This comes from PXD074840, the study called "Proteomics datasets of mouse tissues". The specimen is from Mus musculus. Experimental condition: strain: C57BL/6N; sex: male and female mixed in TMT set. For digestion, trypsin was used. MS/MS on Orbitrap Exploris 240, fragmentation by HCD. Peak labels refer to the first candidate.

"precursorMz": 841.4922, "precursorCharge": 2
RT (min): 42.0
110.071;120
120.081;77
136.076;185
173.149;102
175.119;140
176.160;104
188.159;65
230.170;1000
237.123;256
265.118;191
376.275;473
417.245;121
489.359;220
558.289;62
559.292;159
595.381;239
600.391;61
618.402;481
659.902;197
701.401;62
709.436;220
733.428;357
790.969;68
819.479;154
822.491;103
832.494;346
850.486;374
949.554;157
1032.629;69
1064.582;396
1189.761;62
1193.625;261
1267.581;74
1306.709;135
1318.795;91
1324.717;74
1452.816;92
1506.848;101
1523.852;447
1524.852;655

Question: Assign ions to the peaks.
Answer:
m/z 376.275: y1
m/z 489.359: y2
m/z 618.402: y3
m/z 733.428: y4
m/z 832.494: y5
m/z 1189.761: y6
m/z 595.381: y6²⁺
m/z 1318.795: y7
m/z 659.902: y7²⁺
m/z 709.436: y8²⁺
m/z 790.969: y9²⁺
m/z 265.118: b2
m/z 850.486: b5
m/z 949.554: b6
m/z 1064.582: b7
m/z 1193.625: b8
m/z 1306.709: b9
m/z 600.391: y3-H2O
m/z 237.123: a2
m/z 822.491: a5
m/z 701.401: internal-EK[+229.1629]VD
m/z 136.076: imm(Y)
m/z 230.170: tag ion

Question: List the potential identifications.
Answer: TYVEK[+229.1629]VDELK[+229.1629], probability 99%

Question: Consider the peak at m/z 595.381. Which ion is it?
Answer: The peak at m/z 595.381 belongs to y6²⁺, i.e. the last 6 residues (KVDELK), charge 2+.